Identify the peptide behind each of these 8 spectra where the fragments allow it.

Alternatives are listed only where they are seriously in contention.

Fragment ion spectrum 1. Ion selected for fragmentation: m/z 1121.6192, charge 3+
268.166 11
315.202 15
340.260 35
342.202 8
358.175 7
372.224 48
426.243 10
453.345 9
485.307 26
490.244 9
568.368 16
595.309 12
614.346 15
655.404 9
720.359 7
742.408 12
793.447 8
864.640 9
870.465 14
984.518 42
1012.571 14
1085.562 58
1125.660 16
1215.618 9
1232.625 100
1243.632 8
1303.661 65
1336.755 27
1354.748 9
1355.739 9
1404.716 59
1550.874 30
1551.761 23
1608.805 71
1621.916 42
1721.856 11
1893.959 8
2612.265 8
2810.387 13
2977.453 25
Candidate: LILLDSPLM(+15.99)IGTALTALGFTAFTNQQELGPAK via the M+2 peak
Match confidence: 0.90
Mods: oxidation on M9
Calculated mass: 3359.8051 Da
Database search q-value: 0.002
Protein: dolichyl-phosphate-mannose--protein mannosyltransferase (SMACR_06805, A0A8S8ZM15)
Fragment ions: 268.17 internal-LGP, 315.20 y3, 340.26 b3, 342.20 internal-LLD, 372.22 y4, 453.35 b4, 485.31 y5, 568.37 b5, 614.35 y6, 655.40 b6, 742.41 y7, 870.47 y8, 984.52 y9, 1012.57 b9, 1085.56 y10, 1125.66 b10, 1215.62 y11-NH3, 1232.63 y11, 1303.66 y12, 1336.76 b13-H2O, 1354.75 b13, 1404.72 y13, 1550.87 b15-H2O, 1551.76 y14, 1608.81 y15, 1621.92 b16-H2O, 1721.86 y16, 1893.96 y18

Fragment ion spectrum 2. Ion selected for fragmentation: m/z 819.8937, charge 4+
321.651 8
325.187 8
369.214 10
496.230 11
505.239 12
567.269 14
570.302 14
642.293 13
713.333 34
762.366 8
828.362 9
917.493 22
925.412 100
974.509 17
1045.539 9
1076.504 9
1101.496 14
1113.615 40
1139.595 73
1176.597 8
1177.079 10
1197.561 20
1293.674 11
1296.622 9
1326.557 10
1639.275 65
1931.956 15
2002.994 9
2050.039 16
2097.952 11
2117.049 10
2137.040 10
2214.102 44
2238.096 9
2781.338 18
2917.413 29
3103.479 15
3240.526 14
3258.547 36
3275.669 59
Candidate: TAWHAGLESILNRPISTSN(+0.98)STNPDAHDSQR
Match confidence: 0.40
Next best: TAWHAGLESILNRPISTSNSTN(+0.98)PDAHDSQR 0.20; TAWHAGLESILN(+0.98)RPISTSNSTNPDAHDSQR 0.20
The fragments leave the site open.
Fragment ions, assuming the first: 321.65 y5²⁺, 496.23 b4, 505.24 y4, 567.27 b5, 642.29 y5, 713.33 y6, 828.36 y7, 925.41 y8, 1176.60 b22²⁺, 1197.56 y22-NH3²⁺, 1293.67 b12, 2050.04 b19, 2097.95 y19, 2137.04 b20, 2238.10 b21, 2781.34 y26

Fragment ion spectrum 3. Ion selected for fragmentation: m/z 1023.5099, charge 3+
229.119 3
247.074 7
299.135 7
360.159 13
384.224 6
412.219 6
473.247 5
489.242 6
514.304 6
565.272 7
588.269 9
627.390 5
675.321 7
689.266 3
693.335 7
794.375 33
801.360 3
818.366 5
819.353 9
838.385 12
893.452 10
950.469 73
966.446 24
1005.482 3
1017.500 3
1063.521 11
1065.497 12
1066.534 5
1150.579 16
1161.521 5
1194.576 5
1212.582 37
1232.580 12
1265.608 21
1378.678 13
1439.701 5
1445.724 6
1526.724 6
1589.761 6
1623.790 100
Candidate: TDPNN(+0.98)LYPFVAVLPSGGIFVQYWNEAR
Match confidence: 0.35
Next best: TDPN(+0.98)NLYPFVAVLPSGGIFVQYWNEAR 0.30; TDPNNLYPFVAVLPSGGIFVQYWNEAR via the M+1 peak 0.10
Fragment ions, assuming the first: 229.12 internal-N(+0.98)L, 299.14 internal-PSGG, 412.22 internal-PSGGI, 489.24 y4, 514.30 internal-PFVAV, 627.39 internal-PFVAVL, 675.32 y5, 819.35 b7, 838.39 y6, 966.45 y7, 1017.50 parent-H2O³⁺, 1194.58 y9-H2O, 1212.58 y9, 1439.70 y12, 1445.72 b13, 1526.72 y13, 1623.79 y14

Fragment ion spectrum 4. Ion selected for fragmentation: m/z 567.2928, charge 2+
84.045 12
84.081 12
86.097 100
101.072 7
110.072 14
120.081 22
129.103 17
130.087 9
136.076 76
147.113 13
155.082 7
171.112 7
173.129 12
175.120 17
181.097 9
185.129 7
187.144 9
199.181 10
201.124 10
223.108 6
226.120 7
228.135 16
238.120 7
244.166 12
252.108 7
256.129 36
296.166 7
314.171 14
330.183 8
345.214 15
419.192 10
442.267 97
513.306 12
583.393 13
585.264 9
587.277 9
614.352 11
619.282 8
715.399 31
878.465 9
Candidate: (+27.99)-NLYTTAPPTK
Match confidence: 0.85
Mods: formylation on the N-terminus
Calculated mass: 1132.5764 Da
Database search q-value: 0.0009
Protein: L-type lectin-like domain-containing protein (SMACR_07079, A0A8S8ZP51)
Fragment ions: 84.08 immonium K-NH3, 86.10 immonium L/I, 129.10 y1-H2O, 130.09 y1-NH3, 136.08 immonium Y, 147.11 y1, 228.14 a2, 238.12 b2-H2O, 256.13 b2, 345.21 y3, 419.19 b3, 442.27 y4, 513.31 y5, 614.35 y6, 715.40 y7, 878.47 y8

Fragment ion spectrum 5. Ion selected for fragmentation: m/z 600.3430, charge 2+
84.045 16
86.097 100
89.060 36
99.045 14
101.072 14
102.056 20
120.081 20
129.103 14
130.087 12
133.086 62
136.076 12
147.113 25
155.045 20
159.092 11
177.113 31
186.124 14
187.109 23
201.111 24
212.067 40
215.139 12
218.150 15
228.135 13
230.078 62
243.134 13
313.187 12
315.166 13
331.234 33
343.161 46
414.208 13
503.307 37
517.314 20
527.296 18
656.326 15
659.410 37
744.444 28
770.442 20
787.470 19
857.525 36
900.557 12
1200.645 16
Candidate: (+27.99)-GSGLLNIWLAK
Match confidence: 0.85
Next best: GS(+27.99)GLLNIWLAK 0.05
The fragments leave the site open.
Mods: formylation on the N-terminus
Calculated mass: 1198.6710 Da
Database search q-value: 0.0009
Protein: L-type lectin-like domain-containing protein (SMACR_02261, A0A8S8ZJP9)
Fragment ions, assuming the first: 86.10 immonium L/I, 129.10 y1-H2O, 130.09 y1-NH3, 147.11 y1, 155.05 b2-H2O, 159.09 immonium W, 212.07 b3-H2O, 218.15 y2, 228.14 internal-LN, 230.08 b3, 315.17 a4, 331.23 y3, 343.16 b4, 517.31 y4, 527.30 internal-LNIW, 744.44 y6, 857.53 y7

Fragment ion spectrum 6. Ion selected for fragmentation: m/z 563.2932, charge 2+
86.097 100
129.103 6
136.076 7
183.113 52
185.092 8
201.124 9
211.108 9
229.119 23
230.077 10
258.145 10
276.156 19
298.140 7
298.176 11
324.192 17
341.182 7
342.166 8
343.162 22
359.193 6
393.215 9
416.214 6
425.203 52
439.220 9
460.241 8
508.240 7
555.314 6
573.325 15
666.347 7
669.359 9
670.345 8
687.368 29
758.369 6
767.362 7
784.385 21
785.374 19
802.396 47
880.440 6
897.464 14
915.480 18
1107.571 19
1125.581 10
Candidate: SLASIGSAYEK
Match confidence: 0.40
Fragment ions: 86.10 immonium L/I, 129.10 y1-H2O, 136.08 immonium Y, 183.11 b2-H2O, 201.12 b2, 258.15 y2-H2O, 276.16 y2, 341.18 b4-H2O, 359.19 b4, 439.22 y3, 669.36 b8-H2O, 687.37 b8, 1125.58 parent

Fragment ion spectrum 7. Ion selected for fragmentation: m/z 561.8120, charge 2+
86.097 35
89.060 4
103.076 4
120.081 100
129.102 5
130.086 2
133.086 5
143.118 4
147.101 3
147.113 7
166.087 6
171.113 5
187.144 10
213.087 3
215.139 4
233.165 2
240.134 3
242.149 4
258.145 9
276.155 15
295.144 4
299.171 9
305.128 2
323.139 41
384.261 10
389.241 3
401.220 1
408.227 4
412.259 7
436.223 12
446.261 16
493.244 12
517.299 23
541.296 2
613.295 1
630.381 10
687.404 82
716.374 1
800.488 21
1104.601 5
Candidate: (+27.99)-FFLGLAGIEK
Match confidence: 0.85
Mods: formylation on the N-terminus
Calculated mass: 1121.6121 Da
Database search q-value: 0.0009
Protein: Dihydroxyacetone kinase (SMACR_02626, A0A8S9A4M4)
Fragment ions: 86.10 immonium L/I, 120.08 immonium F, 129.10 y1-H2O, 130.09 y1-NH3, 143.12 internal-LG-CO, 147.11 y1, 171.11 internal-LG, 242.15 internal-GLA, 258.15 y2-H2O, 276.16 y2, 295.14 a2, 299.17 internal-GLAG, 305.13 b2-H2O, 323.14 b2, 389.24 y3, 408.23 a3, 436.22 b3, 446.26 y4, 493.24 b4, 517.30 y5, 630.38 y6, 687.40 y7, 716.37 b7-H2O, 800.49 y8

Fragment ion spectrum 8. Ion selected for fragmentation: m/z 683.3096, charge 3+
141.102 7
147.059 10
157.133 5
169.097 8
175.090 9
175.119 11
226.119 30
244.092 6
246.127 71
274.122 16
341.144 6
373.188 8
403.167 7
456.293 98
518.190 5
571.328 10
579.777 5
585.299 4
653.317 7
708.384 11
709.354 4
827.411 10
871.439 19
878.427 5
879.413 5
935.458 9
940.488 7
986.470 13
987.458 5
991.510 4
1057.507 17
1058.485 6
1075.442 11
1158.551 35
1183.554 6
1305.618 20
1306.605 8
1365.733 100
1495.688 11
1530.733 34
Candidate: C(+71.04)VEDPQFTADYHDPALR
Match confidence: 0.75
Fragment ions: 141.10 internal-PA-CO, 147.06 a1, 169.10 internal-PA, 175.12 y1, 226.12 internal-PQ, 246.13 a2, 274.12 b2, 341.14 internal-DPQ, 373.19 internal-PQF, 403.17 b3, 456.29 y4, 518.19 b4, 571.33 y5, 579.78 y10²⁺, 653.32 y11²⁺, 708.38 y6, 871.44 y7, 986.47 y8, 1057.51 y9, 1158.55 y10, 1305.62 y11, 1530.73 y13

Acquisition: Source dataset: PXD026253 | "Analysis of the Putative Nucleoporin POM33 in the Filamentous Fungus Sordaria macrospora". Taxon: Sordaria macrospora. Mycelium grown 3 d in liquid BMM; anti-TagRFP-T immunoprecipitation on Protein G Dynabeads; SDS-PAGE, lanes cut into 4 pieces, tryptic in-gel digestion, C18 StageTips; nanoLC C18 94 min gradient, Q Exactive HF, top10 HCD DDA; MaxQuant LFQ. Digestion enzyme: trypsin. MS/MS acquired on Q Exactive HF. Note that fragments of known charge are reported as if singly charged.